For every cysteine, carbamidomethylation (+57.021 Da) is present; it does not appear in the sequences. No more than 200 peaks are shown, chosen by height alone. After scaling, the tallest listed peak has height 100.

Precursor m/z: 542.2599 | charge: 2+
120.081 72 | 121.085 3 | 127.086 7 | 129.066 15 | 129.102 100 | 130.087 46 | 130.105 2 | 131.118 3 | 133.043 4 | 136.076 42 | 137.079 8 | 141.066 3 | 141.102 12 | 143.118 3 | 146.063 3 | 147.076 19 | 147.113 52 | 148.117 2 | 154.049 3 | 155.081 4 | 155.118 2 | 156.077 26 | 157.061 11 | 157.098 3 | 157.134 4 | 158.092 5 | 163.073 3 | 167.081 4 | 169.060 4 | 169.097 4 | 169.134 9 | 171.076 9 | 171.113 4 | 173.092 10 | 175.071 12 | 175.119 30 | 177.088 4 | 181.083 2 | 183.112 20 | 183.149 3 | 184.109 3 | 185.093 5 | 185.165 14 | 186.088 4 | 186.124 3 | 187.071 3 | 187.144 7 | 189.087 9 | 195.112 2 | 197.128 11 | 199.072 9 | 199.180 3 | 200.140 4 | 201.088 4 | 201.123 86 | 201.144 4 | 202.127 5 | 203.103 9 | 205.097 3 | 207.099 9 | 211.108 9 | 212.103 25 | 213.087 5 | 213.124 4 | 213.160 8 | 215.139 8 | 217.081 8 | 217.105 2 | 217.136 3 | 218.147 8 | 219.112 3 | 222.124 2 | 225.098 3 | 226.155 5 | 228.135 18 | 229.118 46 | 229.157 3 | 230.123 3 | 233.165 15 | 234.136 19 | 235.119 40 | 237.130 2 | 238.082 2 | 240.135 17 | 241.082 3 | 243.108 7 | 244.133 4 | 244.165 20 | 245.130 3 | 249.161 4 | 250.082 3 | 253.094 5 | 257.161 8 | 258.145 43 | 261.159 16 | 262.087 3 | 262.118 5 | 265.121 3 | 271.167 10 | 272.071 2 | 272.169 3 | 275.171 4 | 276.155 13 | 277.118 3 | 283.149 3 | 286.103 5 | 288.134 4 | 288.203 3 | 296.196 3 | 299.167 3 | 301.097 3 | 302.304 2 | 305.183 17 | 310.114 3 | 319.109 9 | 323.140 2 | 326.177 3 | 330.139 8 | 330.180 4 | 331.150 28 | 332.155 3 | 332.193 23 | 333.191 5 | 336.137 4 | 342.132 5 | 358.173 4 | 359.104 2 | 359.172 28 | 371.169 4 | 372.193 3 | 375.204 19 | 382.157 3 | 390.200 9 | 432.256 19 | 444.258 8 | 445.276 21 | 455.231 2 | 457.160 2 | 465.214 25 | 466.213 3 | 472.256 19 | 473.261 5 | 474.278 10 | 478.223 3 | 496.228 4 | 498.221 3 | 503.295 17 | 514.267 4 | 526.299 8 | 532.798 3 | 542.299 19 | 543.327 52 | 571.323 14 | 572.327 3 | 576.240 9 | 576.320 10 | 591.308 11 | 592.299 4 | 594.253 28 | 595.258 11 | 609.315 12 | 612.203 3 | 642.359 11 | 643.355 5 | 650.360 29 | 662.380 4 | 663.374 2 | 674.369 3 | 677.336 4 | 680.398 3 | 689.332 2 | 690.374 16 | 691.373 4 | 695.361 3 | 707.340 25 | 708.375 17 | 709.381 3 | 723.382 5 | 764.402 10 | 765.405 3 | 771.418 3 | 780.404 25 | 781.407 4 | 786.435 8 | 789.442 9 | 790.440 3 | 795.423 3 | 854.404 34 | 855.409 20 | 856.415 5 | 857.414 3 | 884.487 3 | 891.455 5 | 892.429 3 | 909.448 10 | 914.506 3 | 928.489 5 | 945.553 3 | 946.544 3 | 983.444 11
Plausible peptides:
* SSEGFMLGQK - 0.99
PTMs: none; Formula: C46H74N12O16S; Calculated monoisotopic mass: 1082.5066 Da; Matched intensity: 24%; Bond coverage: 8 of 9; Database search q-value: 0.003; Measured neutral mass: 1082.505 Da; Stretches of unproven order: none
Annotated peaks:
m/z 120.081: F immonium
m/z 121.085: F immonium isotope
m/z 129.102: y1-H2O
m/z 130.087: y1-NH3
m/z 130.105: y1-H2O isotope
m/z 147.076: a2
m/z 147.113: y1
m/z 148.117: y1 isotope
m/z 157.061: b2-H2O
m/z 175.071: b2
m/z 257.161: y2-H2O
m/z 258.145: y2-NH3
m/z 275.171: y2
m/z 286.103: b3-H2O
m/z 332.193: y3
m/z 336.137: internal-GFM
m/z 445.276: y4
m/z 455.231: y8(2+)
m/z 576.320: y5
m/z 723.382: y6
m/z 780.404: y7
m/z 781.407: y7 isotope
m/z 892.429: y8-NH3
m/z 909.448: y8

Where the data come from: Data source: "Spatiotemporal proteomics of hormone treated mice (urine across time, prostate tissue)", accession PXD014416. Source species: Mus musculus. Protein digestion was performed with trypsin. Which instrument and fragmentation? Q Exactive and HCD.